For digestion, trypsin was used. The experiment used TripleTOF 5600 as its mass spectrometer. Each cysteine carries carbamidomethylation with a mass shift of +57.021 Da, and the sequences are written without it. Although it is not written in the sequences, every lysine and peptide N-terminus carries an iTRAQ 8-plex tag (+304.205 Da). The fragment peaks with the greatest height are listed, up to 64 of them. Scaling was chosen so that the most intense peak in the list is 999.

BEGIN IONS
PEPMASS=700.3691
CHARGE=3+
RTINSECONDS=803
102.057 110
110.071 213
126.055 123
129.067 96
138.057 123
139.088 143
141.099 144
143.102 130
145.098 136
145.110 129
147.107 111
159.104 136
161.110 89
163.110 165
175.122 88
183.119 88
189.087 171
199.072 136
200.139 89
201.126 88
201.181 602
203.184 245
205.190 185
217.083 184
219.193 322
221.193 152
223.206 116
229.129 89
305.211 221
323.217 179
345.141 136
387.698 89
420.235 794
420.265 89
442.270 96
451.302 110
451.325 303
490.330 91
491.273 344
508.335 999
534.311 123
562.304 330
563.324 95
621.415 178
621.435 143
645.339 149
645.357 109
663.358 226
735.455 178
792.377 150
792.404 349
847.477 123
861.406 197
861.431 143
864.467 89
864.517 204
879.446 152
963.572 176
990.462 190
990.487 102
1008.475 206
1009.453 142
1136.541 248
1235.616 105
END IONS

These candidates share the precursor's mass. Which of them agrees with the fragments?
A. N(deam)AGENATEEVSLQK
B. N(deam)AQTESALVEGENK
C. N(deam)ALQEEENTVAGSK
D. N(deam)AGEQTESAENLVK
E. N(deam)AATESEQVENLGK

N(deam)AATESEQVENLGK, option E.

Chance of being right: 99%
Identified fragments:
508.335: y2
420.235: b1
792.404: b5
491.273: b2
562.304: b3
451.325: y1
1136.541: b8
663.358: b4
305.211: tag ion
1008.475: b7
864.517: y5
990.462: b7-H2O
621.415: y3
735.455: y4
963.572: y6
879.446: b6
861.431: b6-H2O
345.141: int. SEQ
847.477: y5-NH3
534.311: a3
645.357: b4-H2O
1235.616: b9
490.330: y2-H2O